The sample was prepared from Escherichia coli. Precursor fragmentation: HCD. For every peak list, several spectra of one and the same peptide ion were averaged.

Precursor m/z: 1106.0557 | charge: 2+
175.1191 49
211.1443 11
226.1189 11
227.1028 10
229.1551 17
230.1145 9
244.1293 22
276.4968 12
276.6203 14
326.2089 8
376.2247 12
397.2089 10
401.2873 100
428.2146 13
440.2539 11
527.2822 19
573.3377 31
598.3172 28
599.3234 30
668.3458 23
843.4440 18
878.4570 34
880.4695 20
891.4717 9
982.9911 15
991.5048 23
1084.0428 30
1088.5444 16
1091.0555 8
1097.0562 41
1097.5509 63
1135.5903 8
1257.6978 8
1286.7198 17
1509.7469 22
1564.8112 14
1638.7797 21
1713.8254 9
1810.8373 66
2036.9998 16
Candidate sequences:
- GATPESSGSYGFVRLEGDLLR [90%]
Theoretical neutral mass: 2210.0968 Da
Matched intensity: 58%
Bonds covered: 6 of 20
Ions assigned: y1 (175.12) | y3 (401.29) | y5 (573.34) | y16^2+ (878.46) | y18^2+ (991.50) | b3 (230.11) | b15 (1509.75) | b16 (1638.78) | b18 (1810.84) | b20 (2037.00) | y11-NH3 (1257.70) | y14-NH3 (1564.81) | y18-NH3^2+ (982.99) | precursor-H2O^2+ (1097.06) | precursor-NH3^2+ (1097.55) | int(PE) (227.10)